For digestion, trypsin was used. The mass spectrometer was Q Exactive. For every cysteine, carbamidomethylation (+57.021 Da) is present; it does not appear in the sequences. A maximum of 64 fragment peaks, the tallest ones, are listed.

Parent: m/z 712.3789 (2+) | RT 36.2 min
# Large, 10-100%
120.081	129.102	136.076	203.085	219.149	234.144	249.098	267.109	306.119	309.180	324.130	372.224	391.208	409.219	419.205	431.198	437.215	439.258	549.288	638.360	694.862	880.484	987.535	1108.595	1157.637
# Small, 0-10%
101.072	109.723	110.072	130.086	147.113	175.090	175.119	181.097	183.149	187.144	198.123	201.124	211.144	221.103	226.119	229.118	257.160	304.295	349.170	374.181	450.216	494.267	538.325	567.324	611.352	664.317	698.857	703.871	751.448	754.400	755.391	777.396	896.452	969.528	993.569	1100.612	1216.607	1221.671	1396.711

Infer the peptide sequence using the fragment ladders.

Converting the precursor at m/z 712.3789 (2+) to neutral mass gives 1422.743 Da.

In the y series, reading runs from the C-terminus and begins at water plus a proton (19.018):
y1 147.113: +128.095 = K
y2 234.144: +87.031 = S
y3 349.170: +115.026 = D
y4 450.216: +101.046 = T
y5 549.288: +99.072 = V
y6 664.317: +115.029 = D
y7 777.396: +113.079 = L/I
y9 987.535: +210.139 = possibly L/I + P
y10 1100.612: +113.077 = L/I
y11 1157.637: +57.025 = G
Gap from the last y ion to MH+: 266.11 = possibly E + H

Series: b; read from: N-terminus; start: a proton (1.007):
b2 267.109: +266.102 = possibly E + H
b3 324.130: +57.021 = G
b4 437.215: +113.085 = L/I

From these steps alone: <266.102>GL<210.139>LDVTDSK. I and L are not distinguished.

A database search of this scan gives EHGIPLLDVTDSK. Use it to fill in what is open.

266.102 Da is EH, whose residues add up to 266.102.
210.139 Da is PL, whose residues add up to 210.137.
Its calculated mass is 1422.735 Da, and the precursor gives 1422.743.

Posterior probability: 99%
Marked peaks:
147.113	y1+
234.144	y2+
349.170	y3+
450.216	y4+
549.288	y5+
664.317	y6+
777.396	y7+
987.535	y9+
494.267	y9++
1100.612	y10+
1157.637	y11+
267.109	b2+
324.130	b3+
437.215	b4+
129.102	y1-H2O+
130.086	y1-NH3+
969.528	y9-H2O+
249.098	b2-H2O+
306.119	b3-H2O+
419.205	b4-H2O+
409.219	a4+
703.871	precursor-NH3++
183.149	internal-IP-CO
201.124	internal-VT
211.144	internal-IP
229.118	internal-LD
439.258	internal-PLLD
538.325	internal-PLLDV
110.072	immonium H